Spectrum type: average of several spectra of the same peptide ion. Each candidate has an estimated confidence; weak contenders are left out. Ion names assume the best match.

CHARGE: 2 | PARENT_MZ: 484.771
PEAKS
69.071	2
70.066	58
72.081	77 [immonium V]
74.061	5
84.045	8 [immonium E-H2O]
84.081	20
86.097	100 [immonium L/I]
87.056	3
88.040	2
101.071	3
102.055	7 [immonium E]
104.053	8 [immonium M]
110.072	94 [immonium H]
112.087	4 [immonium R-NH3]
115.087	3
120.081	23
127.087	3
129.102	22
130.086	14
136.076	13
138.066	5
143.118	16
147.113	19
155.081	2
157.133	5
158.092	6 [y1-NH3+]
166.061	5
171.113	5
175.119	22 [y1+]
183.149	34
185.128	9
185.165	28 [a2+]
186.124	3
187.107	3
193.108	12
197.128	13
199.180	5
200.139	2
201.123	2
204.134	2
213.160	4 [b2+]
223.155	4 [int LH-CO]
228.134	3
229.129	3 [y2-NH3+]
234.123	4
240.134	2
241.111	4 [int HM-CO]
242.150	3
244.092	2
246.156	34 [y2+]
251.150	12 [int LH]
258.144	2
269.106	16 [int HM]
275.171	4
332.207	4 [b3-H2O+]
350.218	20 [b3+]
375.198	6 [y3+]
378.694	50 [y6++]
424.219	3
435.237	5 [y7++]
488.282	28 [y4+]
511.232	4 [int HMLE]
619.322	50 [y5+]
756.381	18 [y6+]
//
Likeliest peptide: VLHMLEAR
Assignment confidence: 99%
Other contenders: -
PTMs: none
Elemental formula: C42H73N13O11S
Monoisotopic mass: 967.5273 Da
Share of listed intensity explained: 65%
Backbone bonds with an ion: 7 of 7
Protein: Inner membrane protein YedI (yedI, P46125)
Position in protein: 108-115

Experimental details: Derived from Escherichia coli. Fragment ions were generated by HCD.